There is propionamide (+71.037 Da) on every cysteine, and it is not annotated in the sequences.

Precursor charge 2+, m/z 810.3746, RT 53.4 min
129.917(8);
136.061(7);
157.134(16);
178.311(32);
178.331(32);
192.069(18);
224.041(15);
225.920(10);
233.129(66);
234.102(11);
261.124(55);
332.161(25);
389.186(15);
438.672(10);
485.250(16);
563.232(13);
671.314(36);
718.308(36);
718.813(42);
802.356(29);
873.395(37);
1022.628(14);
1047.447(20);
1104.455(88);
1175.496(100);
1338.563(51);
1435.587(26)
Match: LAPYAGCAMGEYFR (confidence 99%)
Modifications: only the fixed ones | Elemental formula: C73H106N18O20S2 | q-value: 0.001 | Measured neutral mass: 1618.735 Da | Peptide ends: one end was not made by the enzyme
Assigned peaks:
157.13: a2
233.13: int(PY-CO)
261.12: int(PY)
332.16: int(APY)
485.25: y3
671.31: y5
718.31: y12 2+
718.81: y12 2+ M+1
802.36: y6
873.40: y7
1047.45: y8
1104.46: y9
1175.50: y10
1338.56: y11

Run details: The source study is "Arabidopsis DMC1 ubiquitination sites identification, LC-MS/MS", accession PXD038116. Conditions of this sample: organism: Arabidopsis thaliana; material: recombinant DMC1 protein purified from Escherichia coli; treatment: in vitro ubiquitination assay. Digestion was done with trypsin. What were the spectra measured on? Orbitrap Fusion Lumos.